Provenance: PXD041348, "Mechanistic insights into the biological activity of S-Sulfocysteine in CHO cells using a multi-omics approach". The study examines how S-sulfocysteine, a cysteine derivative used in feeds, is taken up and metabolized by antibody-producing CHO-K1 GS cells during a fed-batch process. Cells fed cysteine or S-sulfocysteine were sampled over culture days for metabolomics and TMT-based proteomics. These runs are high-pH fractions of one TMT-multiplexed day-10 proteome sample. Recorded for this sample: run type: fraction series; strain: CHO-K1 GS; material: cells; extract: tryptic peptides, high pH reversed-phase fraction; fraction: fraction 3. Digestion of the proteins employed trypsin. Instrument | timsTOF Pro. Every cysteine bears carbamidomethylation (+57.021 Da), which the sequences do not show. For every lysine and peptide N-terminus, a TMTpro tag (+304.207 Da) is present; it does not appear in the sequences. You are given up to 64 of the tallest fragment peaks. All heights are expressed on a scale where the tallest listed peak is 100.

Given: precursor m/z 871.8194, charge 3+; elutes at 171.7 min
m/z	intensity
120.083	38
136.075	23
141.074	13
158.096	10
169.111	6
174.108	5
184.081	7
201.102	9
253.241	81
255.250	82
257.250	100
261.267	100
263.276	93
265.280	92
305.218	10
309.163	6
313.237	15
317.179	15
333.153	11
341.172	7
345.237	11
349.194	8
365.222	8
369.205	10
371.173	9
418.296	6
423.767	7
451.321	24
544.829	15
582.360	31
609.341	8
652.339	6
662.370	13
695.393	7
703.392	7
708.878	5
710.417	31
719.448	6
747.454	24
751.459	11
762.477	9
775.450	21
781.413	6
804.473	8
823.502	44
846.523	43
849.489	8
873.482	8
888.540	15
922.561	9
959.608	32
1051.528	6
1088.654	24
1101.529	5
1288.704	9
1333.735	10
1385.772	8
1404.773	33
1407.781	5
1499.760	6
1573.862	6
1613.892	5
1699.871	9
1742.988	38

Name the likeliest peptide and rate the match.
- ILSEVLEMNAADTVIQMK, 99%

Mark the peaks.
y4+	823.50
b5+	846.52
b10+	1404.77
b6+	959.61
y3+	710.42
y2+	582.36
y1+	451.32
b4+	747.45
b7+	1088.65
b9+	1333.74
y5+	922.56
b1+	418.30

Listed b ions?
b1, b4, b5, b6, b7, b9 and b10.